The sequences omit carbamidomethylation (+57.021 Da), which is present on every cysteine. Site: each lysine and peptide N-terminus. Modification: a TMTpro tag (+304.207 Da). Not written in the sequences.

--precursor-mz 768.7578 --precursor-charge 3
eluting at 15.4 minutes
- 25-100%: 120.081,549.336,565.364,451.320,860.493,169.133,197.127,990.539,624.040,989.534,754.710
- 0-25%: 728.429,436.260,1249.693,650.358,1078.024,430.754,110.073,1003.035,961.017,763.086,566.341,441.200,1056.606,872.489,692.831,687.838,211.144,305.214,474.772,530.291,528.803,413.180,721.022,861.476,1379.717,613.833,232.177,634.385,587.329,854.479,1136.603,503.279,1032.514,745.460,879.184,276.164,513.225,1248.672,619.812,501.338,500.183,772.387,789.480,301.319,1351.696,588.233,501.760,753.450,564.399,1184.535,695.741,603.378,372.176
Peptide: MLPVDEFLPVMYNK, probability 0.99
Modifications: only the fixed ones; Precursor error: -1.7 ppm; Explained intensity: 43%; Backbone bonds with an ion: 10 of 13; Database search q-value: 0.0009; Protein's organism: Homo sapiens; Precursor neutral mass: 2303.252 Da; Residues whose order the peaks leave open: P3-V4, P9-M11
Interpreted peaks:
451.320,y1
565.364,y2
728.429,y3
436.260,b1
549.336,b2
745.460,b4
860.493,b5
989.534,b6
1136.603,b7
1249.693,b8
763.086,precursor-NH3^3
441.200,internal-PVDE
120.081,F immonium
305.214,cleaved tag
990.539,b6 M+1

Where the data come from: The sample originates from Homo sapiens. Experimental condition: run type: fraction series; material: spinal cord tissue; extract: high-pH reversed-phase peptide fraction; fraction: 25. Proteins were digested with trypsin. Spectra were recorded on Orbitrap Astral using HCD fragmentation.